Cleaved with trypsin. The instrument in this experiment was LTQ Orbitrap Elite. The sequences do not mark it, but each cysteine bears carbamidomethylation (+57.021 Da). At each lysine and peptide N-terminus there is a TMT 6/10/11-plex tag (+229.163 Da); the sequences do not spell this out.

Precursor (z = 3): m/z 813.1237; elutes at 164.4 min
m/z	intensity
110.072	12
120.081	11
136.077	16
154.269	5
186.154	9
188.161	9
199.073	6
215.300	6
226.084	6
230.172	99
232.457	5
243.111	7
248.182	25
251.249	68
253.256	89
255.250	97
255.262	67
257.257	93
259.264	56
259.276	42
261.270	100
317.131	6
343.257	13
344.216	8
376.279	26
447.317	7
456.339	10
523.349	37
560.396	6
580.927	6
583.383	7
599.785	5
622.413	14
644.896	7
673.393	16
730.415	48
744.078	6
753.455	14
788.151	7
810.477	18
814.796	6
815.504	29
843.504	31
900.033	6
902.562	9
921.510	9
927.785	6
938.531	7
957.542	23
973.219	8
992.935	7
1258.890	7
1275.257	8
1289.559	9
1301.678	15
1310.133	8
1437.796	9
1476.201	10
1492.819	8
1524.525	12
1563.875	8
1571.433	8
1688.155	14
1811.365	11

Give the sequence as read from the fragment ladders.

Charge 3+ and m/z 813.1237 put the neutral mass of the precursor at 2436.349 Da.

The y ladder begins at 19.018 (water plus a proton) and is read from the C-terminus:
y1 376.279: +357.261 = K(+229.16)
y2 523.349: +147.070 = F
y3 622.413: +99.064 = V
y4 753.455: +131.042 = M
y5 810.477: +57.022 = G
y6 938.531: +128.054 = Q
From the final y ion to the whole peptide (MH+): 1498.83 = a gap of unknown composition

For the b series, read from the N-terminus and start from a proton (1.007):
b1 343.257: +342.250 = L/I with the terminal +229.16
b2 456.339: +113.082 = L/I
b4 673.393: +217.054 = possibly C(+57.02) + G
b5 730.415: +57.022 = G
b6 843.504: +113.089 = L/I
b7 957.542: +114.038 = N
b(n) 1301.678: +344.136 = a gap of unknown composition

Given the precursor mass, the b ion at 1301.678 and the y ion at 938.531 break bonds that are 198.15 apart: perhaps V + V

Combined: LL{217.054}GLN{344.136}{198.15}QGMVFK. These steps give only the mass of each gap. Any L could be I.

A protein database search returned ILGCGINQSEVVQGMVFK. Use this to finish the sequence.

The gap of 217.054 is GC(+57.02), calculated 217.052.
The gap of 344.136 is QSE, calculated 344.133.
The gap of 198.15 is VV, calculated 198.137.
Calculated mass 2436.327 Da; observed 2436.349 Da.

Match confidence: confident
Peak labels: 376.28 -> y1, 523.35 -> y2, 622.41 -> y3, 753.46 -> y4, 810.48 -> y5, 938.53 -> y6, 343.26 -> b1, 456.34 -> b2, 673.39 -> b4, 730.42 -> b5, 843.50 -> b6, 957.54 -> b7, 1301.68 -> b10, 921.51 -> y6-NH3, 815.50 -> a6, 317.13 -> internal QGM, 120.08 -> imm F, 230.17 -> intact tag